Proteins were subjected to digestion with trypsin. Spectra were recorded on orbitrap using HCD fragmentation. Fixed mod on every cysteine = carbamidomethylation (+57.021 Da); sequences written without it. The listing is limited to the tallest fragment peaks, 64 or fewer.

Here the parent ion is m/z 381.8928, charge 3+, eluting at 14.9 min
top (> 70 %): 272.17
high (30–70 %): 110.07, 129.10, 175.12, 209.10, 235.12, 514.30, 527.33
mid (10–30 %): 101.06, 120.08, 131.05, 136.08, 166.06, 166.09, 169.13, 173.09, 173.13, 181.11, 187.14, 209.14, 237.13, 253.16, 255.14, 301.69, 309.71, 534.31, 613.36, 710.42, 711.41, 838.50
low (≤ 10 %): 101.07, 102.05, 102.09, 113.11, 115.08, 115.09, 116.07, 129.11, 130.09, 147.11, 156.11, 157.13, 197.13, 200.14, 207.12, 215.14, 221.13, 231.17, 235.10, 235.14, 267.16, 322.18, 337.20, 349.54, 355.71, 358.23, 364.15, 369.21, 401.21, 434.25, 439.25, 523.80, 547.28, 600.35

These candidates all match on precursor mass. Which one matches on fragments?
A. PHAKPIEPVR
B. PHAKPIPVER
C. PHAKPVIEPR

C. Matched b and y ion counts: 8 for A, 8 for B and 11 for C.

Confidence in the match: 0.99
Annotated peaks: y1 175.12 | y2 272.17 | y3 401.21 | y4 514.30 | y5 613.36 | y6 710.42 | y6^2 355.71 | y7 838.50 | y9^2 523.80 | y9^3 349.54 | b2 235.12 | b4 434.25 | y2-17 255.14 | a2 207.12 | HAK internal 337.20 | PVIE internal 439.25 | immonium E 102.05 | immonium H 110.07